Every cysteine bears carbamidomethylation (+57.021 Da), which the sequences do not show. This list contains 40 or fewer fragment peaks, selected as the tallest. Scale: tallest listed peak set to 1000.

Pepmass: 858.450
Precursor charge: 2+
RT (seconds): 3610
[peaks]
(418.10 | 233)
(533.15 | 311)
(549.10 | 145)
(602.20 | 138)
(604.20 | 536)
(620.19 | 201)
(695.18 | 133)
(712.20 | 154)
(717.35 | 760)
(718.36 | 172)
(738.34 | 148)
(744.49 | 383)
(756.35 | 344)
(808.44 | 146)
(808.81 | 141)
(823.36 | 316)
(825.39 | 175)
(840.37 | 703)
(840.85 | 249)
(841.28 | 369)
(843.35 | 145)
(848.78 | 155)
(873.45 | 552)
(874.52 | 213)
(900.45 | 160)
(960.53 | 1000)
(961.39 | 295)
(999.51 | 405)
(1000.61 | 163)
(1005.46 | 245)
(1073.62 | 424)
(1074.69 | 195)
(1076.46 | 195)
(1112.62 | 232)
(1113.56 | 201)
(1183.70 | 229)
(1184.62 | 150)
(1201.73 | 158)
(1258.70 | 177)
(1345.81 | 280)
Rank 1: VEAASGQLSGVLADGVSR
Probability: 99%
Modifications: none
Formula: C71H122N22O27
Calculated monoisotopic mass: 1714.8850 Da
Share of listed intensity explained: 70%
Cleavages seen: 12 of 17
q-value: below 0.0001
Residues whose order the peaks leave open: V1-E2, G15-R18
Fragment assignments: 960.53 y10, 717.35 y7, 873.45 y9, 604.20 y6, 1073.62 y11, 999.51 b11, 744.49 y16(2+), 756.35 b8, 533.15 y5, 961.39 y10+i, 1345.81 y14, 418.10 y4, 1112.62 b12, 1183.70 b13, 874.52 y9+i, 1113.56 b12+i, 1074.69 y11+i, 1258.70 y13, 825.39 b9-H2O, 718.36 y7+i, 1000.61 b11+i, 900.45 b10, 1201.73 y12, 738.34 b8-H2O, 843.35 b9

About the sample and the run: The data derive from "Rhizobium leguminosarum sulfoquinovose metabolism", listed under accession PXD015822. The sample was obtained from Rhizobium cf. leguminosarum. The study examines how Rhizobium leguminosarum metabolises sulfoquinovose by comparing whole-cell proteomes of cultures grown with and without sulfoquinovose. Five biological replicates per growth condition were analysed by label-free quantification. Whole-cell lysates in SDS buffer, acetone precipitation, urea/thiourea resuspension, TCEP reduction, chloroacetamide alkylation, overnight trypsin digestion, C18 StageTip cleanup; label-free DDA on LTQ Orbitrap Elite. Recorded for this sample: material: whole cell lysate; treatment: sulfoquinovose. The digest was prepared with trypsin. The instrument was LTQ Orbitrap Elite, and the fragmentation method was CID. The fragment scans are low resolution (about ±0.5 m/z).